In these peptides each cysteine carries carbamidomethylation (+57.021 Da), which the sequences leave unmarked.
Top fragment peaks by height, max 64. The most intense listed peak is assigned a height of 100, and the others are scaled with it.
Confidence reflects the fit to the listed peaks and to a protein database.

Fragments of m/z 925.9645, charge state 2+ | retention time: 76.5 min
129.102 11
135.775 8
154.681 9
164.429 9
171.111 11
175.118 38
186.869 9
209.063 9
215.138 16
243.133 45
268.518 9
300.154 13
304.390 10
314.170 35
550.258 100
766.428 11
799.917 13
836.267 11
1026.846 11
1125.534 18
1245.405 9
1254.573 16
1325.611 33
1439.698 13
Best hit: IEAVLAEANQYVPYDR
Chance of being right: 90%
Not ruled out: none
PTMs: none
Calculated mass: 1849.9210 Da
Precursor error: -3.6 ppm
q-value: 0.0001
Species: Nitrospira moscoviensis
Measured neutral mass: 1849.914 Da
Stretches of unproven order: I1-E2, V4-L5, A8-V12, P13-D15
Fragment ions:
171.11 AV internal
175.12 y1
215.14 a2
243.13 b2
300.15 EAV internal
314.17 b3
550.26 y4
1125.53 y9
1254.57 y10
1325.61 y11

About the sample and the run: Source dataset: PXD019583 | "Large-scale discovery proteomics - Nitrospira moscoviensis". The sample under study is from Nitrospira moscoviensis. Conditions of this sample: run type: fraction series; strain: M-1; genome: NZ_CP011801.1; material: cells; medium: NOB mineral salts medium with nitrite; setting: membrane bioreactor, steady state; extract: soluble protein fraction, high pH reversed-phase fractionated; fraction: high pH fraction 4. Enzyme: trypsin. Tandem mass spectra were obtained on Q Exactive.